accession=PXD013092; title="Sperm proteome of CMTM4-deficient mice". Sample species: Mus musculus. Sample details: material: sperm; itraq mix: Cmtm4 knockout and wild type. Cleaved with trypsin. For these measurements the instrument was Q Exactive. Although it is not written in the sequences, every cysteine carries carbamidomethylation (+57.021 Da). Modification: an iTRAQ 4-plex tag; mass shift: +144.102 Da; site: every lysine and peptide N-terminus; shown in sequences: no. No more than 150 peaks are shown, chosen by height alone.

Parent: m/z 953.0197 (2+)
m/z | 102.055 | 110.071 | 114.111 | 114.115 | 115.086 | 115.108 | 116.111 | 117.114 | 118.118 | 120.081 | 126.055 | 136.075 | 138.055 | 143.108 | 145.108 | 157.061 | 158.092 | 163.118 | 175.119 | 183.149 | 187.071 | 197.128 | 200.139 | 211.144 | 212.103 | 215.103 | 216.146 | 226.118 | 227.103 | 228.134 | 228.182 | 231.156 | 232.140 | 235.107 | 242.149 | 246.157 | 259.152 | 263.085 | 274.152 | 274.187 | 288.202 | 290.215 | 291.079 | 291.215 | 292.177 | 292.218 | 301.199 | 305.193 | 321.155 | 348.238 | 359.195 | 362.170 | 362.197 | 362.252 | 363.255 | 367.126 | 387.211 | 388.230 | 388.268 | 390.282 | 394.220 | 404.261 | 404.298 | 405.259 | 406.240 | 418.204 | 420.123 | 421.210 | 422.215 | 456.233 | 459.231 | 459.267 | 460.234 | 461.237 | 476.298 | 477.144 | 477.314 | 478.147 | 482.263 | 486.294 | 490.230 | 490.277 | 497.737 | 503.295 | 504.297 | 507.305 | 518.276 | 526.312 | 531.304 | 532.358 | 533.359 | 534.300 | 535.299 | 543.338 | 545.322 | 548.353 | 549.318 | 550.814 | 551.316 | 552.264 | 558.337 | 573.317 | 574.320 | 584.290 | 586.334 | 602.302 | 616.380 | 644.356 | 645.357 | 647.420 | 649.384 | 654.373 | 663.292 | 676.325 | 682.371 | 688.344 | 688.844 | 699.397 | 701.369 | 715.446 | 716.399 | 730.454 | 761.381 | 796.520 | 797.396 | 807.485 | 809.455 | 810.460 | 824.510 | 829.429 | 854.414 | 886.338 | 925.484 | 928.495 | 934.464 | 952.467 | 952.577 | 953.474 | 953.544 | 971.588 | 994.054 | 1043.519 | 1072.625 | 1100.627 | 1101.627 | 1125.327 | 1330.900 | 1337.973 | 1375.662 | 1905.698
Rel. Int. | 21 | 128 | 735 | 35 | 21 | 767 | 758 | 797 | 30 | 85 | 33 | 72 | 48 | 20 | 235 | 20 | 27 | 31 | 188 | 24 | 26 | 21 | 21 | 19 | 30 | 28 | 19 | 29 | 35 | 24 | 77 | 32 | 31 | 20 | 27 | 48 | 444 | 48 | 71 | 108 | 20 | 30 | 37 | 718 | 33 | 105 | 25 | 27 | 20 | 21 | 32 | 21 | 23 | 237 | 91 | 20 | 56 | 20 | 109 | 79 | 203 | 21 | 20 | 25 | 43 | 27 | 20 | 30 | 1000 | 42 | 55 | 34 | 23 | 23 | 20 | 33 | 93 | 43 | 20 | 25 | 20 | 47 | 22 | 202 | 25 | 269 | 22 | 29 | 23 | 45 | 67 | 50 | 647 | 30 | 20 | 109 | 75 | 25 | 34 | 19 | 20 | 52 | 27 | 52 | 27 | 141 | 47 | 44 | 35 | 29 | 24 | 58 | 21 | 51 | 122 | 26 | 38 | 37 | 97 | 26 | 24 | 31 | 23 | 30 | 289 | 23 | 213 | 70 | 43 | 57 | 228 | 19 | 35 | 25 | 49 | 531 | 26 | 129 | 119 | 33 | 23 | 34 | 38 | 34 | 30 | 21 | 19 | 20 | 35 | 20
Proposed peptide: NQSQVQVDFVLPDK
Match probability: 99%
Mods: only the fixed ones
Molecular formula: C79[13C]6H137N21[15N]2O26
Theoretical neutral mass: 1904.0247 Da
Backbone bonds with an ion: 13 of 13
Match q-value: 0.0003
Species: Mus musculus
Neutral mass: 1904.025 Da
Order not fixed by the main ion series: none
Identified fragments:
* 117.114 = tag reporter
* 115.108 = tag reporter
* 116.111 = tag reporter
* 114.111 = tag reporter
* 291.215 = y(1)
* 259.152 = b(1)
* 145.108 = cleaved tag
* 503.295 = y(3)
* 602.302 = b(4)
* 274.187 = y(1)-NH3
* 292.218 = y(1) M+1
* 701.369 = b(5)
* 120.081 = imm(F)
* 829.429 = b(6)
* 387.211 = b(2)
* 584.290 = b(4)-H2O
* 616.380 = y(4)
* 406.240 = y(2)
* 456.233 = b(3)-H2O
* 114.115 = tag reporter
* 1043.519 = b(8)
* 231.156 = a(1)
* 118.118 = tag reporter M+1
* 715.446 = y(5)
* 928.495 = b(7)
* 504.297 = y(3) M+1
* 716.399 = y(11)++
* 461.237 = VDFV internal
* 362.170 = VDF internal
* 388.230 = y(2)-H2O
* 490.230 = QVDF internal